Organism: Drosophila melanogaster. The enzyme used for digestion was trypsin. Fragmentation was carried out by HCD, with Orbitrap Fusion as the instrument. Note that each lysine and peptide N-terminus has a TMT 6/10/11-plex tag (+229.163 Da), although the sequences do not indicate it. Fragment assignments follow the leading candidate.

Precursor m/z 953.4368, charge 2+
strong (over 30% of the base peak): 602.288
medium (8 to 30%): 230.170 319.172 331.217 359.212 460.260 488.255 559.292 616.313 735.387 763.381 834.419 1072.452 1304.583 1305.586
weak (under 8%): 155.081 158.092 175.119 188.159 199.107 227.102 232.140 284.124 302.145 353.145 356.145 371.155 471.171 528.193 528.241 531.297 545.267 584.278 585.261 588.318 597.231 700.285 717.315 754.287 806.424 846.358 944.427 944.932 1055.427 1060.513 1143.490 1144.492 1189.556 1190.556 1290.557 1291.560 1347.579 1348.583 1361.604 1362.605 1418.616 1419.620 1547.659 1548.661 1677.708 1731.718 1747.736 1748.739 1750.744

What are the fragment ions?
175.119 y1
232.140 y2
319.172 y3
545.267 y5
602.288 y6
717.315 y7
846.358 y8
1072.452 y10
1143.490 y11
1290.557 y12
1347.579 y13
1418.616 y14
1547.659 y15
359.212 b1
488.255 b2
559.292 b3
616.313 b4
763.381 b5
834.419 b6
1060.513 b8
1189.556 b9
1304.583 b10
1361.604 b11
158.092 y1-NH3
302.145 y3-NH3
528.241 y5-NH3
584.278 y6-H2O
585.261 y6-NH3
700.285 y7-NH3
1055.427 y10-NH3
331.217 a1
460.260 a2
531.297 a3
588.318 a4
735.387 a5
806.424 a6
944.427 parent-H2O^2+
155.081 int(GP)
199.107 int(PE-CO)
227.102 int(PE)
284.124 int(GPE)
356.145 int(PEE)
371.155 int(GPES)
471.171 int(PEED)
528.193 int(PEEDG)
230.170 whole tag
1144.492 y11 isotope
1190.556 b9 isotope
1291.560 y12 isotope
1305.586 b10 isotope
1348.583 y13 isotope
1362.605 b11 isotope
1419.620 y14 isotope

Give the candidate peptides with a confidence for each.
EEAGFAPEEDGPESGR
Reliability: firm, 99%

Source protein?
Lipid droplet defective, isoform E (ldd, X2JG15), residues 471 to 486.

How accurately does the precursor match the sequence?
Calculated m/z 953.4368 implies an error of 0.0 ppm.

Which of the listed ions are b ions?
b1, b2, b3, b4, b5, b6, b8, b9, b10 and b11.